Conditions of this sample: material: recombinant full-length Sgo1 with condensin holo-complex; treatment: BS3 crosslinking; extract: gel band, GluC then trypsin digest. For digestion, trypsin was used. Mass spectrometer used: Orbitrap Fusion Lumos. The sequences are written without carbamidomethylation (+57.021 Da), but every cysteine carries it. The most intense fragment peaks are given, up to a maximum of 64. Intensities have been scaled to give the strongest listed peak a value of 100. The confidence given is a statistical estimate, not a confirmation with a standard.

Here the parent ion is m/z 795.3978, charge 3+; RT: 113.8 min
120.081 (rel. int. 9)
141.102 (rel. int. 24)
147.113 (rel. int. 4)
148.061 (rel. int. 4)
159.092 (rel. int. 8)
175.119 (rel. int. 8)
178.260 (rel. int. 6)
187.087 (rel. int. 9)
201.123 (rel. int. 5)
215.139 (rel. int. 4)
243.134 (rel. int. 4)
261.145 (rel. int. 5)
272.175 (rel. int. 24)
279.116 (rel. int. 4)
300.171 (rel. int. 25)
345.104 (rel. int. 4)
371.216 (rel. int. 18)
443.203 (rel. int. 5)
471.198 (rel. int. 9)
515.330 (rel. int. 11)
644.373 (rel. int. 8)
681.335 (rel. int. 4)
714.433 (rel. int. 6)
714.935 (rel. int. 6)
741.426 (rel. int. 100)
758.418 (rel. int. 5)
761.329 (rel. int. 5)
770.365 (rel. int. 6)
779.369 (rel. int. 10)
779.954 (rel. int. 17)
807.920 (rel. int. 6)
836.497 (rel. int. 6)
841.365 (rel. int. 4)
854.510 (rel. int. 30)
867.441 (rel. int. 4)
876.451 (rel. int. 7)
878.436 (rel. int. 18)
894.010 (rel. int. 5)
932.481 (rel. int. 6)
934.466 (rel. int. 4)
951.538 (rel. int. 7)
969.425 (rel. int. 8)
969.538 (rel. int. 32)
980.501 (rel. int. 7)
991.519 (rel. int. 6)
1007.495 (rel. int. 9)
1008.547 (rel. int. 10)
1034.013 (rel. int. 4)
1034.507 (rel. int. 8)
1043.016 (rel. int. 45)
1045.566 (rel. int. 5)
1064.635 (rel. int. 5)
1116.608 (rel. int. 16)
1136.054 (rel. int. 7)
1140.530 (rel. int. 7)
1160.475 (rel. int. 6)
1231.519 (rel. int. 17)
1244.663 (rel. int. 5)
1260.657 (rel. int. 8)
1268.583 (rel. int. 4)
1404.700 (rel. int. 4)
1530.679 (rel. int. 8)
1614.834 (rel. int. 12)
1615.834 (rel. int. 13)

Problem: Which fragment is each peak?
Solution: y1 (175.12), y4 (515.33), y5 (644.37), y6 (741.43), y6 2+ (371.22), y7 (854.51), y8 (969.54), y9 (1116.61), y10 (1244.66), y11 (1404.70), y13 (1614.83), y13 2+ (807.92), y14 2+ (876.45), y16 2+ (1007.50), y17 2+ (1043.02), y18 2+ (1136.05), b2 (300.17), b6 (770.37), b8 (980.50), b9 (1140.53), b10 (1268.58), b12 (1530.68), y7-H2O (836.50), y14-H2O 2+ (867.44), y17-H2O 2+ (1034.01), y17-NH3 2+ (1034.51), a2 (272.18), internal AFDH (471.20), internal PLCQFD (761.33), F immonium (120.08), W immonium (159.09), y13 M+1 (1615.83)

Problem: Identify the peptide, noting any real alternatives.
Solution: LWAFDHPLCQFDLPENIIR - very high, 99%

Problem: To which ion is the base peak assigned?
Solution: That peak, m/z 741.426, is y6: the last 6 residues (PENIIR), charge 1+.

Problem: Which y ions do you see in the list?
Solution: y1, y4, y5, y6, y7, y8, y9, y10, y11, y13, y14, y16, y17 and y18.

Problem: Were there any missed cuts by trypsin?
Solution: Missed sites: 0.